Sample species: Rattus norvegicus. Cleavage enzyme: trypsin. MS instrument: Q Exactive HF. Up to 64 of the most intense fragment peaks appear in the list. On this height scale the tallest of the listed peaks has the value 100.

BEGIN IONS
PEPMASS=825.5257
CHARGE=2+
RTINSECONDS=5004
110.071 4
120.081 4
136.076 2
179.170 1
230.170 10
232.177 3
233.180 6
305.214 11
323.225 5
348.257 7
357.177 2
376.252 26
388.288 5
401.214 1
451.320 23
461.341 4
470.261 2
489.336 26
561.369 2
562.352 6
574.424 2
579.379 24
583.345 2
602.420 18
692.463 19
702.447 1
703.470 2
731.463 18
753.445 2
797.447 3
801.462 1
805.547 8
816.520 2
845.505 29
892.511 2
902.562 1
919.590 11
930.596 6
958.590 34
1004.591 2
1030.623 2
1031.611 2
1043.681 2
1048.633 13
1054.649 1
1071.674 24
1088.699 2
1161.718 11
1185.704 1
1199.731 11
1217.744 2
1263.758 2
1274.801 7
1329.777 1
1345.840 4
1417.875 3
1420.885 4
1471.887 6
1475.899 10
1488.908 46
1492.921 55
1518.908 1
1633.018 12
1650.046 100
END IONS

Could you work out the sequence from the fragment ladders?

The neutral mass of the precursor (m/z 825.5257, 2+) is 1649.037 Da.

From a start of water plus a proton (19.018), the y ions read from the C-terminal end:
y1 451.320: +432.302 = K(+304.21)
y2 579.379: +128.059 = Q
y3 692.463: +113.084 = L/I
y4 805.547: +113.084 = L/I
y5 919.590: +114.043 = N
y6 1048.633: +129.043 = E
y7 1161.718: +113.085 = L/I
y8 1274.801: +113.083 = L/I
Step from the last y ion to MH+: 375.24 = A with the terminal +304.21

b series from the N-terminal end, starting value H+ (1.007):
b1 376.252: +375.245 = A with the terminal +304.21
b2 489.336: +113.084 = L/I
b3 602.420: +113.084 = L/I
b4 731.463: +129.043 = E
b5 845.505: +114.042 = N
b6 958.590: +113.085 = L/I
b7 1071.674: +113.084 = L/I
b8 1199.731: +128.057 = Q
Difference between MH+ less water and the last b ion: 432.30 = K(+304.21)

Peptide: (tmtpro)-AIIENLIQK(tmtpro) | calculated mass: 1649.037 Da. The masses do not tell L from I, so that choice is not read from the ladders.

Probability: 0.99
Assigned peaks: 451.32 y1, 579.38 y2, 692.46 y3, 805.55 y4, 919.59 y5, 1048.63 y6, 1161.72 y7, 1274.80 y8, 376.25 b1, 489.34 b2, 602.42 b3, 731.46 b4, 845.51 b5, 958.59 b6, 1071.67 b7, 1199.73 b8, 561.37 y2-H2O, 562.35 y2-NH3, 902.56 y5-NH3, 1030.62 y6-H2O, 1031.61 y6-NH3, 1054.65 b7-NH3, 348.26 a1, 461.34 a2, 574.42 a3, 703.47 a4, 930.60 a6, 1043.68 a7, 816.52 parent-H2O²⁺, 1650.05 parent, 357.18 internal IEN, 470.26 internal IIEN, 305.21 tag ion